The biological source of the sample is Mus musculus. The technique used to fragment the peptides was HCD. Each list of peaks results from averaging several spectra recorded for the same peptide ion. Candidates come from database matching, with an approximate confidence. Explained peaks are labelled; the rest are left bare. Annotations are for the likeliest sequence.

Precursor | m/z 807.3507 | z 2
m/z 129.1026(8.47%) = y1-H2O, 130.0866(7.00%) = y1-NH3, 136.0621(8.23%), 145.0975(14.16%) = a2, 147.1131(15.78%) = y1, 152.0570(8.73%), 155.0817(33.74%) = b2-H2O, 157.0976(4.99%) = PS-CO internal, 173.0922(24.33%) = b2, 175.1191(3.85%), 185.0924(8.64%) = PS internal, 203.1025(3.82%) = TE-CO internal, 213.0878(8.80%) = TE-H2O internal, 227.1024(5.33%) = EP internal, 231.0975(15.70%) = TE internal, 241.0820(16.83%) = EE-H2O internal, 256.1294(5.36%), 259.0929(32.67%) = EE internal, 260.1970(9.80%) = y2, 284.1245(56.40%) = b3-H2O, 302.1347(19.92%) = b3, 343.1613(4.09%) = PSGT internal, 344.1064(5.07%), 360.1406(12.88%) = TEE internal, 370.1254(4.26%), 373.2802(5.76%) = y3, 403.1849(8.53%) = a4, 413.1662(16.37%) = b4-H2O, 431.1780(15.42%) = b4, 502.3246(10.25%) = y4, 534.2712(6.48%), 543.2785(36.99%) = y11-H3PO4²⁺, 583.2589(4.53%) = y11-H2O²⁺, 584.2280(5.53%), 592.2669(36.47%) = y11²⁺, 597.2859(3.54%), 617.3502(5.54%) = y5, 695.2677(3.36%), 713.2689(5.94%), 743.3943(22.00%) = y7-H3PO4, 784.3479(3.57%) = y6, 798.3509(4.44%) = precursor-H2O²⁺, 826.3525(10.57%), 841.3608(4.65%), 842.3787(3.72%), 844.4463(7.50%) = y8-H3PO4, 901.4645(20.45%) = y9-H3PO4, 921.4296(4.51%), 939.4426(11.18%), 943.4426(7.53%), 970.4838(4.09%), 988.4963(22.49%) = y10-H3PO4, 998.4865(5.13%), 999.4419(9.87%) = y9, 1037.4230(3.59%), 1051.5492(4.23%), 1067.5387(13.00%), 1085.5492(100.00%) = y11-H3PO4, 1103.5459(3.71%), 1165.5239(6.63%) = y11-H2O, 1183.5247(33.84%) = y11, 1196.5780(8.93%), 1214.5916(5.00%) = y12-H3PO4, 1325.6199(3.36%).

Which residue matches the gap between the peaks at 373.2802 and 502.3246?
It works out to 129.0444, which fits glutamate (E) (residue mass 129.0426).

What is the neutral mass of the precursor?
1612.687 Da. Working: subtract the proton mass 1.00728 from the m/z, then multiply by 2.

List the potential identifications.
#1 ATEEPSGTGS(+79.97)DELIK (secure)

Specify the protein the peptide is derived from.
Caveolae-associated protein 1 (Cavin1, O54724), residues 33 to 47.

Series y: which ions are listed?
y1, y2, y3, y4, y5, y6, y9 and y11.

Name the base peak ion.
m/z: 1085.5492 | Ion: y11-H3PO4 | Description: the last 11 residues (PSGTGSDELIK), charge 1+ after loss of phosphoric acid

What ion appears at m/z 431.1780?
m/z 431.1780 is b4: the first 4 residues (ATEE), charge 1+.